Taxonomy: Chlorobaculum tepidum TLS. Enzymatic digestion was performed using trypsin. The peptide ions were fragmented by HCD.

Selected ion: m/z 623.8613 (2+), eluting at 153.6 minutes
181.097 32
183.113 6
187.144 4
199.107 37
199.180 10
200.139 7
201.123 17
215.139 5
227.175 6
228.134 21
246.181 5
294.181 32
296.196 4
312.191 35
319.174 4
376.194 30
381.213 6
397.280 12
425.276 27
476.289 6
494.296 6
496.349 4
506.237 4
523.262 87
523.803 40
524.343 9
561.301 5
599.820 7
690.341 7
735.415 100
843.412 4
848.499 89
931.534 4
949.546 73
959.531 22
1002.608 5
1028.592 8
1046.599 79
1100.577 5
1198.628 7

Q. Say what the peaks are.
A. y3 +GSR (319.174), y4 +G (376.194), y5 +F (523.262), y7 +LV (735.415), y8 +L (848.499), y9 +T (949.546), y10 +P (1046.599), y10²⁺ (523.803), b2 +SL (201.123), y5-NH3 (506.237), y9-H2O (931.534), y10-H2O (1028.592), b2-H2O (183.113), b4-H2O (381.213), b5-H2O (494.296), int PT-H2O (181.097), int TL-CO (187.144), int PT (199.107), int LL-CO (199.180), int TL (215.139), int LL (227.175), int LPT-H2O (294.181), int LPT (312.191), int LPTL (425.276), int PTLLV (524.343)

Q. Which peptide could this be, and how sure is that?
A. SLPTLLVFGGSR
Probability correct: 99%